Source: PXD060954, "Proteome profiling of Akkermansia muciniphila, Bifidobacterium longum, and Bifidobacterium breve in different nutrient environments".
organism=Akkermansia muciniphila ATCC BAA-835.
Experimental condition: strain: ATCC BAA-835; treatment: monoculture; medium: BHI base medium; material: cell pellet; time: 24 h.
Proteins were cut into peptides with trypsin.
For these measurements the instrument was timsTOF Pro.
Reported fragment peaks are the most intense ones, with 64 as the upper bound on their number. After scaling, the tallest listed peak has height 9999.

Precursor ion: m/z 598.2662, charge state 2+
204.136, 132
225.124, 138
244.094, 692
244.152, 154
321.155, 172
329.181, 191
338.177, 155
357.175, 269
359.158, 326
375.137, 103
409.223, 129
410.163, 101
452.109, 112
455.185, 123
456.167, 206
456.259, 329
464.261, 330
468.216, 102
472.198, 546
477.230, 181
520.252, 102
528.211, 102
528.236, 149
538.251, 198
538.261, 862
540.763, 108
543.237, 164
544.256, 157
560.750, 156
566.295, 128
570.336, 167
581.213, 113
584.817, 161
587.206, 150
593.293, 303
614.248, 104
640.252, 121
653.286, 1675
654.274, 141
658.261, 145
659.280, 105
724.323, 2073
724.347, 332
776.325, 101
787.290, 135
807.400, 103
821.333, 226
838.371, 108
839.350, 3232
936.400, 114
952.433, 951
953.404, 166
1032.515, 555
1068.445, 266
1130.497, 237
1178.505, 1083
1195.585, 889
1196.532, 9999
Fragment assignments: y2 +YR (338.177), y3 +A (409.223), y4 +E (538.261), y5 +D (653.286), y6 +A (724.323), y7 +D (839.350), y8 +L (952.433), b3 +GGE (244.094), b4 +L (357.175), b5 +D (472.198), b6 +A (543.237), b7 +D (658.261), y2-NH3 (321.155), y4-H2O (520.252), y7-H2O (821.333), y8-NH3++ (468.216), y10-H2O++ (560.750), b7-H2O (640.252), a4 (329.181)
Matches: {"GGELDADEAYR": "firm, 99%"}
Formula: C49H74N14O21
Matched intensity: 39%
Bonds covered: 7 of 10
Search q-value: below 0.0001
Protein: Sel1 domain protein repeat-containing protein (Amuc_0241, B2UMD5)
Protein positions: 339-349
Species: Akkermansia muciniphila
Order taken from the database: G1-E3, Y10-R11